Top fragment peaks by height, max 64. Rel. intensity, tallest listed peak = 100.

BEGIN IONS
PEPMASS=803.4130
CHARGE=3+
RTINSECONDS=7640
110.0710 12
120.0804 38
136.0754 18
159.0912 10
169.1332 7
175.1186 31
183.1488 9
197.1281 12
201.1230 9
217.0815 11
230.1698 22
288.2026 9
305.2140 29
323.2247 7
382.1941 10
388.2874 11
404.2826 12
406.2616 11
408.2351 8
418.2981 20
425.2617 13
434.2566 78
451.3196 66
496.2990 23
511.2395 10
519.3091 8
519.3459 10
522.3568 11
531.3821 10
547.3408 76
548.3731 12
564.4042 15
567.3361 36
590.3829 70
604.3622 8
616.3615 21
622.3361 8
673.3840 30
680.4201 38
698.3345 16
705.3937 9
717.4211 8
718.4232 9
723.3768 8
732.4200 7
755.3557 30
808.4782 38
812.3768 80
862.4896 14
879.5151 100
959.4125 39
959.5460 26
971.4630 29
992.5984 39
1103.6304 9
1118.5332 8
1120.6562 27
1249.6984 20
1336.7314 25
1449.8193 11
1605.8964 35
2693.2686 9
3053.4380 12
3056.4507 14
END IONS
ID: [+304.2071]-ELC[+47.9847]GGM[+15.9949]ISEQIAQLAAHLR
Confidence: very likely
Other candidates: n/a
Modified residues: a TMTpro tag on the N-terminus, trioxidation on C3 and oxidation on M6
Theoretical neutral mass: 2407.2160 Da
Explained intensity: 58%
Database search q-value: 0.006
Source protein: Collagen, type IX, alpha 3 (Col9a3, A2ACT7)
Organism: Mus musculus
Precursor neutral mass: 2407.217 Da
Order not shown by the fragments: none
Peak annotations:
175.12	y1
288.20	y2
425.26	y3
496.30	y4
567.34	y5
680.42	y6
808.48	y7
879.52	y8
992.60	y9
1120.66	y10
1249.70	y11
1336.73	y12
1449.82	y13
434.26	b1
547.34	b2
698.33	b3
755.36	b4
812.38	b5
959.41	b6
408.24	y3-NH3
862.49	y8-NH3
1103.63	y10-NH3
406.26	a1
519.35	a2
201.12	internal IS
217.08	internal SE
110.07	immonium H
305.21	cleaved tag

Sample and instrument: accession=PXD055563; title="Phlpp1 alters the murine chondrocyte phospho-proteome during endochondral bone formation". Organism(s): Mus musculus. Conditions of this sample: material: chondrocytes; extract: total protein (unenriched); fraction: 08. The proteins were cleaved with trypsin. MS used: Orbitrap Fusion Lumos.